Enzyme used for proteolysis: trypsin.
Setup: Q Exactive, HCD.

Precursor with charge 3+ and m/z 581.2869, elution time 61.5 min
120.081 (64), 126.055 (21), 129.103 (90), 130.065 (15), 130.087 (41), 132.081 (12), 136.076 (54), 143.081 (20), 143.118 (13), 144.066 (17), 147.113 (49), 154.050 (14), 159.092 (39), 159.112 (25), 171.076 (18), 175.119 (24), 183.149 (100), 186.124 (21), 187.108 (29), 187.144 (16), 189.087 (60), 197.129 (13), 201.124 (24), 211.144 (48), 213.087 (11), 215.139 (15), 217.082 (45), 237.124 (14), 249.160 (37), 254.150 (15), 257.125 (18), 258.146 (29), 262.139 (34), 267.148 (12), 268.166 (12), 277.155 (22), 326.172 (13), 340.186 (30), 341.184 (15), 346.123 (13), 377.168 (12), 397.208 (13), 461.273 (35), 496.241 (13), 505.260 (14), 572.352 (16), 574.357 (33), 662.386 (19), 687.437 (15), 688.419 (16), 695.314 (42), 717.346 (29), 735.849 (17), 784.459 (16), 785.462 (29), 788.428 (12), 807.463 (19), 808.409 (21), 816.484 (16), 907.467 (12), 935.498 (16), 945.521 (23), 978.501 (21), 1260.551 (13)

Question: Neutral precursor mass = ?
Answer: The expression (m/z − 1.00728) × 3 evaluates to 1740.839 Da.

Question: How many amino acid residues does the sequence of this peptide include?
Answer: 15 amino acid residues.

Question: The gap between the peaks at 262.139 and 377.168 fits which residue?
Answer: Taking the difference yields 115.029, in agreement with aspartate (D), residue mass 115.027.

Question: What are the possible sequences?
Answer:
* ASIPIEWNNPDKDDK - 99%

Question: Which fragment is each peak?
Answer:
129.103: y1-H2O
130.087: y1-NH3
147.113: y1
159.092: imm(W)
189.087: y3++
254.150: b3-H2O
262.139: y2
377.168: y3
505.260: y4
717.346: y6
735.849: y12++
1260.551: y10

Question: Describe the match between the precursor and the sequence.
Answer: We calculate m/z 581.2846, so the error is +4.0 ppm.

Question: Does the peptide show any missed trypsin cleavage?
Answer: No cut occurred after K12, so the count is 1.

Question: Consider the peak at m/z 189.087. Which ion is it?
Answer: The ion observed at m/z 189.087 is y3++. It represents the last 3 residues (DDK), charge 2+.

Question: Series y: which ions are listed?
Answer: y1, y2, y3, y4, y6, y10 and y12.